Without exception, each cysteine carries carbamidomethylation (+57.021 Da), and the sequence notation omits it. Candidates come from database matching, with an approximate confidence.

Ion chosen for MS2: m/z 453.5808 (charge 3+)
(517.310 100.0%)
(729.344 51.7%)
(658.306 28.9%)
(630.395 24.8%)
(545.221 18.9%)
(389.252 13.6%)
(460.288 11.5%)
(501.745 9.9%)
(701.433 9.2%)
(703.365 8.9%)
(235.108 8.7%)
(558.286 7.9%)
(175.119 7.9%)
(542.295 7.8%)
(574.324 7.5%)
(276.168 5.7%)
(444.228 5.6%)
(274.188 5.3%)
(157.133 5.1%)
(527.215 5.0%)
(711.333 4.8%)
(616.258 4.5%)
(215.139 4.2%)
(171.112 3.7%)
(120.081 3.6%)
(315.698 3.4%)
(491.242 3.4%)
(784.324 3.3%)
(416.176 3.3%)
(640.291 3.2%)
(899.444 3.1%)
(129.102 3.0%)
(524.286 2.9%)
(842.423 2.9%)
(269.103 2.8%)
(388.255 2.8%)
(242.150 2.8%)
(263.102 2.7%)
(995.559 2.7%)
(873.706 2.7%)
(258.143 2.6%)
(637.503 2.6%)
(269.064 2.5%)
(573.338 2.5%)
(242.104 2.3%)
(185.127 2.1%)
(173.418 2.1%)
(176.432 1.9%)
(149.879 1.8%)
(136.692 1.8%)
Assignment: KDGDQ(+0.98)IAIGALTR - secure
Monoisotopic mass: 1357.7201 Da; Bond coverage: 9 of 12; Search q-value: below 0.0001; Source protein: Carbon monoxide dehydrogenase medium chain (cutM1, A0A0D8FX23); Protein's organism: Ferrimicrobium acidiphilum; Residues the ladder does not order: K1-D4
What each peak is:
| m/z | ion |
|---|---|
| 175.119 | y1 |
| 276.168 | y2 |
| 389.252 | y3 |
| 460.288 | y4 |
| 517.310 | y5 |
| 630.395 | y6 |
| 315.698 | y6 2+ |
| 701.433 | y7 |
| 416.176 | b4 |
| 545.221 | b5 |
| 658.306 | b6 |
| 729.344 | b7 |
| 842.423 | b8 |
| 899.444 | b9 |
| 542.295 | b11 2+ |
| 527.215 | b5-H2O |
| 640.291 | b6-H2O |
| 711.333 | b7-H2O |
| 157.133 | int. IA-CO |
| 171.112 | int. IG |
| 185.127 | int. IA |
| 215.139 | int. LT |
| 242.150 | int. AIG |

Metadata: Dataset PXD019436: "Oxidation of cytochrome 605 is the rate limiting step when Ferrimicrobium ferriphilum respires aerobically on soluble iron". The sample was obtained from Ferrimicrobium acidiphilum DSM 19497. Sample details: strain: DSM 19497; material: cells. Digestion enzyme: trypsin. Precursors were fragmented using HCD; instrument: Orbitrap Fusion.